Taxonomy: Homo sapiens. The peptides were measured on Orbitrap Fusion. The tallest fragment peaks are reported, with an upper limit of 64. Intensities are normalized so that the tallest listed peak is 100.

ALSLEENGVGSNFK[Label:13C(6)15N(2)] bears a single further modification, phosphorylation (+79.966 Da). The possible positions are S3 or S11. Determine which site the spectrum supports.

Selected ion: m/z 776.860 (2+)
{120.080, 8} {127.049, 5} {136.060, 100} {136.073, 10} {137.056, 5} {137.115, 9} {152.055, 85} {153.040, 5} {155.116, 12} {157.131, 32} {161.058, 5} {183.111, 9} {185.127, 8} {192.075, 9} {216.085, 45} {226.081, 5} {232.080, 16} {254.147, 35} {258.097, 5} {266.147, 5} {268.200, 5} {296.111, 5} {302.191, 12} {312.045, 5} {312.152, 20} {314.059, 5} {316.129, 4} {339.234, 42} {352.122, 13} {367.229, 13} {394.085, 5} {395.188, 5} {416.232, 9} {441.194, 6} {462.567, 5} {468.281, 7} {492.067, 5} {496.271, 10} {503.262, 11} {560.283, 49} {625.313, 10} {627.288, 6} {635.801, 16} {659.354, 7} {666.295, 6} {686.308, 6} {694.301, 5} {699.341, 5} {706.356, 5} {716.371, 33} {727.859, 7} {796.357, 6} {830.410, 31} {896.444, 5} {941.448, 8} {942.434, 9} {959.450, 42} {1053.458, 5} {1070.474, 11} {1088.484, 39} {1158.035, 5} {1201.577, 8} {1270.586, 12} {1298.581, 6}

Assigned site S3: ALS[Phospho]LEENGVGSNFK[Label:13C(6)15N(2)]. Placement on S3 fits y5 at 560.283, y9 at 959.450 and y10 at 1088.484; placement on S11 does not.

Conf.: 99%
Peak annotations:
560.283,y5
959.450,y9
1088.484,y10
254.147,b3-H3PO4
716.371,y7
157.131,a2
830.410,y8
635.801,y12-H3PO4^2+
352.122,b3
367.229,b4-H3PO4
302.191,y2
1270.586,y12-H3PO4
1070.474,y10-H2O
503.262,y4
625.313,b6-H3PO4
496.271,b5-H3PO4
137.115,y1-H2O
416.232,y3
942.434,y9-NH3
120.080,immonium F
185.127,b2
941.448,y9-H2O
1201.577,y11
727.859,precursor-H3PO4^2+
659.354,y6
699.341,y7-NH3